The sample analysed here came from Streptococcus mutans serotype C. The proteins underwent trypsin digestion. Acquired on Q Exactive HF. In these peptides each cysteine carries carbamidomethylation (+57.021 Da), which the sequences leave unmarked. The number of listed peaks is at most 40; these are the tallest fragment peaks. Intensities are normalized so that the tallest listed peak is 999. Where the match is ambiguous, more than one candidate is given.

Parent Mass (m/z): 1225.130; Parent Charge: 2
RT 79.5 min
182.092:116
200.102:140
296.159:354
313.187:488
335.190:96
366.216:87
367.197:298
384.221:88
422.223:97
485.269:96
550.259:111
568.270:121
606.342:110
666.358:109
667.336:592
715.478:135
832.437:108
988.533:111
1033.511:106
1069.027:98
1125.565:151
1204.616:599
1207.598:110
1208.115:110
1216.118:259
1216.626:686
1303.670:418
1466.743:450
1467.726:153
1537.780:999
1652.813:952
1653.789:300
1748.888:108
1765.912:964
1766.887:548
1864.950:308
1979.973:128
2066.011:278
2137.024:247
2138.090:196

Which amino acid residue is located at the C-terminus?
Lysine, symbol K.

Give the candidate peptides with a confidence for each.
QALASNVIDAYVSERPEALSSTK, probability 0.99

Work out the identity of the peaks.
b2-H2O = 182.092, b2 = 200.102, b3-NH3 = 296.159, b3 = 313.187, y3 = 335.190, b4-H2O = 366.216, b4-NH3 = 367.197, b4 = 384.221, y4 = 422.223, b6-NH3 = 568.270, y6 = 606.342, b7-H2O = 666.358, b7-NH3 = 667.336, y8 = 832.437, y9 = 988.533, y19 2+ = 1033.511, y20 2+ = 1069.027, y21 2+ = 1125.565, y11 = 1204.616, parent-H2O 2+ = 1216.118, parent-NH3 2+ = 1216.626, y12 = 1303.670, y13 = 1466.743, y14 = 1537.780, y15 = 1652.813, y16-NH3 = 1748.888, y16 = 1765.912, y17 = 1864.950, y19 = 2066.011, y20 = 2137.024